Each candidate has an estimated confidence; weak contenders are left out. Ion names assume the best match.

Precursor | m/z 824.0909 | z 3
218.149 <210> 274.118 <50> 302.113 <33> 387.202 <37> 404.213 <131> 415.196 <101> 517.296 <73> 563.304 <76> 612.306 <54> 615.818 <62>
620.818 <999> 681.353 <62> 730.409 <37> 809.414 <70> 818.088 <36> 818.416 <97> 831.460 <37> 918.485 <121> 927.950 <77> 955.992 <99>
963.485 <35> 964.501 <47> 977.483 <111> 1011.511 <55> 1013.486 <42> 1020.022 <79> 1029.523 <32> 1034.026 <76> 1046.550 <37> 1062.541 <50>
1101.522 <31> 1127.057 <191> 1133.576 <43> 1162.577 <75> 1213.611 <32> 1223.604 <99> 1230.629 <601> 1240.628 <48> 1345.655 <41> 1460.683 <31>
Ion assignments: no assignments
Ranked matches: unidentified

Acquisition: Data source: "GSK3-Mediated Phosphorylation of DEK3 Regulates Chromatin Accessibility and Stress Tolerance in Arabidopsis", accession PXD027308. The sample material stems from Arabidopsis thaliana. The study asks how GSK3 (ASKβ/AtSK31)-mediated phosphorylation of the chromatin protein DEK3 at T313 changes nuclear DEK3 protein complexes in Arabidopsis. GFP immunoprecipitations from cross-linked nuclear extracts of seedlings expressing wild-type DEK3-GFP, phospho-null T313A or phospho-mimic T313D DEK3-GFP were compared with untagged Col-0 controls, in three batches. Sample details: material: seedling nuclei; time: 10 days old; genotype: DEK3 T313D-GFP (phospho-mimic); treatment: GFP immunoprecipitation; extract: anti-GFP pull-down of cross-linked nuclear extract. The protease used was trypsin. The mass spectrometer used was Q Exactive, with HCD as the fragmentation method.